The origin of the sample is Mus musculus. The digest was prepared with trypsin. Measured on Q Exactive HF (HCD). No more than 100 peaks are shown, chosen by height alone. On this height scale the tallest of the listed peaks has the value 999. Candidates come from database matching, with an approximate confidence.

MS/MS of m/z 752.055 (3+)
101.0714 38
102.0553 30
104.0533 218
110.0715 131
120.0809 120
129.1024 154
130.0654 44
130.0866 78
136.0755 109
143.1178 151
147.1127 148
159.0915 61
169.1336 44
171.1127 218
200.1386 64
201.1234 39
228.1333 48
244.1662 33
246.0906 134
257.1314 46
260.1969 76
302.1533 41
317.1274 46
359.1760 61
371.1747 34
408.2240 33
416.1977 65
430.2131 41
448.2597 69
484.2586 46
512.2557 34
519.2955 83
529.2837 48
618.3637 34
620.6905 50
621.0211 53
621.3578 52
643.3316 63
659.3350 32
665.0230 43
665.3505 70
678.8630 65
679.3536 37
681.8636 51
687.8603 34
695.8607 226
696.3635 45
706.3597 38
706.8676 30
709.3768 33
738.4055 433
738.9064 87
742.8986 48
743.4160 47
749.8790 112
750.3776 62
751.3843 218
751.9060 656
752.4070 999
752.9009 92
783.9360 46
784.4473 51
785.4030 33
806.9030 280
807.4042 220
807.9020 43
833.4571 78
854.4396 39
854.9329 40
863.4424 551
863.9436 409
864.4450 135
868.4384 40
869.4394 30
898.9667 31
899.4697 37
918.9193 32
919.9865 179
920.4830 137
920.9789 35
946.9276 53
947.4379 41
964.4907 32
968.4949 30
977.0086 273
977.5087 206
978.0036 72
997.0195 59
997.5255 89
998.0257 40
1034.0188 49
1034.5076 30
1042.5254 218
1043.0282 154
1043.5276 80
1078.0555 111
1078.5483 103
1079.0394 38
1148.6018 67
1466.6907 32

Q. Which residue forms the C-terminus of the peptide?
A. It is lysine (K).

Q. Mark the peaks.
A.
- 863.4424: y_17++
- 738.4055: b_7-H2O+
- 863.9436: y_17++ iso1
- 806.9030: y_16++
- 977.0086: y_19++
- 807.4042: y_16++ iso1
- 1042.5254: y_20++
- 171.1127: b_2+
- 104.0533: immonium M
- 977.5087: y_19++ iso1
- 919.9865: y_18++
- 129.1024: y_1-H2O+
- 1043.0282: y_20++ iso1
- 143.1178: a_2+
- 147.1127: y_1+
- 920.4830: y_18++ iso1
- 864.4450: y_17++ iso2
- 246.0906: int. MN
- 120.0809: immonium F
- 749.8790: y_15++
- 1078.0555: y_21++
- 1078.5483: y_21++ iso1
- 519.2955: y_5+
- 1043.5276: y_20++ iso2
- 130.0866: y_1-NH3+
- 833.4571: y_9+
- 260.1969: y_2+
- 978.0036: y_19++ iso2
- 448.2597: y_4+
- 416.1977: b_4+
- 200.1386: int. NI-CO
- 750.3776: y_15++ iso1
- 359.1760: int. MNI
- 1034.0188: y_20-NH3++
- 228.1333: int. NI
- 529.2837: b_5+
- 317.1274: int. AMN
- 807.9020: y_16++ iso2
- 430.2131: int. AMNI
- 302.1533: b_3+
- 868.4384: b_17++
- 854.4396: y_17-H2O++
- 706.3597: y_14++
- 920.9789: y_18++ iso2
- 618.3637: y_6+
- 512.2557: b_5-NH3+
- 408.2240: y_9-H2O++
- 964.4907: y_10+
- 968.4949: y_19-NH3++
- 1034.5076: y_11-NH3+
- 706.8676: y_14++ iso1

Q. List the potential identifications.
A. VAMNILNSGRFSMGSAVAGMLK 99%